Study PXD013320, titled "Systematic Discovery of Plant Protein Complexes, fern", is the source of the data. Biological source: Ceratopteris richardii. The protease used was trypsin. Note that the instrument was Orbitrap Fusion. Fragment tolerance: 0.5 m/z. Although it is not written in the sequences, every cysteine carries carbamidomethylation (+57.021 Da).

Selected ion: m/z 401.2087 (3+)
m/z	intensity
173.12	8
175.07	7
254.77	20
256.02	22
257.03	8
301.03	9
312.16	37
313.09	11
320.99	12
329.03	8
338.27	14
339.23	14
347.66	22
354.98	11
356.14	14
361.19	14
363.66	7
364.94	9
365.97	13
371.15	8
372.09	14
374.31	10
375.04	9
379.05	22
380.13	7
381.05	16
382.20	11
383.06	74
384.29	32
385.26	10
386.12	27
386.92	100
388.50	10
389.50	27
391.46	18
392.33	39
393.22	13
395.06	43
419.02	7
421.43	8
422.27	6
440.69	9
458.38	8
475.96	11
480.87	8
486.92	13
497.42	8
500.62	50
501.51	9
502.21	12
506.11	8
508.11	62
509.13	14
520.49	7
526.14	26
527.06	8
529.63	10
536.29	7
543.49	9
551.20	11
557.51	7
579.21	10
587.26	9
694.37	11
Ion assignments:
y(1)+	175.07
y(4)+	508.11
y(5)+	579.21
b(3)+	379.05
b(4)+	526.14
b(5)++	312.16
b(6)+	694.37
b(6)++	347.66
b(7)++	421.43
y(3)+ or b(3)-H2O+	361.19
precursor-H2O+++	395.06
b(3)+ 13C	380.13
y(4)+ 13C	509.13
b(4)+ 13C	527.06
Assignment: HLQFPAFADR (secure)
Modifications: none | Molecular formula: C56H80N16O14 | Error: +0.2 ppm | Share of listed intensity explained: 26% | Backbone bonds with an ion: 6 of 9 | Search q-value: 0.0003 | Order taken from the database: H1-Q3, A8-D9